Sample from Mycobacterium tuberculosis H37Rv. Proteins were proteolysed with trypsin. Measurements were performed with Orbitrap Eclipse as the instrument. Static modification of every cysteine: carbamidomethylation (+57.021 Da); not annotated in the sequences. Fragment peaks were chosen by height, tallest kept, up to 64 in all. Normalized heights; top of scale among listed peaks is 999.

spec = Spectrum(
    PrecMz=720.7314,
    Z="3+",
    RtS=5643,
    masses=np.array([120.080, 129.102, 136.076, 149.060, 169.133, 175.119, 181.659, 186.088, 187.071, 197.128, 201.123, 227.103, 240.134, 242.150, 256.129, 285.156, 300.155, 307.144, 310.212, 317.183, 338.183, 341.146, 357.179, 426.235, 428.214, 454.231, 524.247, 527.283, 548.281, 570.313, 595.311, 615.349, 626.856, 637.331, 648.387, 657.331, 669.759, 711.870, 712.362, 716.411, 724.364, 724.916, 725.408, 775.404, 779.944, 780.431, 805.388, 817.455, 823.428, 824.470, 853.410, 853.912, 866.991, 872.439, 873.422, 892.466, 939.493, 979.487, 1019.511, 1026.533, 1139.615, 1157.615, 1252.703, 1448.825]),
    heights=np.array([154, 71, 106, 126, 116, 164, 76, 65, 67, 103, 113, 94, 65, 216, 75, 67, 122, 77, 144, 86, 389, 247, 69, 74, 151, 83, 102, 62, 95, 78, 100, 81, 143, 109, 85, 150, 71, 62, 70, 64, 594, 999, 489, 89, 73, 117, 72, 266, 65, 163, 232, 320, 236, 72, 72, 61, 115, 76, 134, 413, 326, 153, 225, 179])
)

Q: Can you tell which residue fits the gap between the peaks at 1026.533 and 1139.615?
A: Gap: 113.082 | Match: leucine or isoleucine (L/I) | Residue mass: 113.084

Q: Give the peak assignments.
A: 175.119: y1 +R, 824.470: y7, 939.493: y8 +D, 1026.533: y9 +S, 1139.615: y10 +I, 570.313: y10++, 1252.703: y11 +L, 626.856: y11++, 1448.825: y13 +PV, 724.916: y13++, 817.455: y15++ +GQ, 866.991: y16++ +V, 187.071: b2 +AD, 300.155: b3 +L, 428.214: b4 +Q, 527.283: b5 +V, 712.362: b7 +GQ, 779.944: y14-H2O++, 780.431: y14-NH3++, 169.133: internal PV-CO, 186.088: internal GQ, 197.128: internal PV, 201.123: internal IS, 242.150: internal LQ, 285.156: internal QVG, 310.212: internal PVL, 357.179: internal DLQ

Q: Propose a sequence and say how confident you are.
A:
- ADLQVGQPVLISDHLNLTAR (secure)

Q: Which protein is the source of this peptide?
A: Purine nucleoside phosphorylase (punA, P9WP01), residues 126 to 145.

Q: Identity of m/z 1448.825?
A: m/z 1448.825 = y13; the last 13 residues (PVLISDHLNLTAR), charge 1+.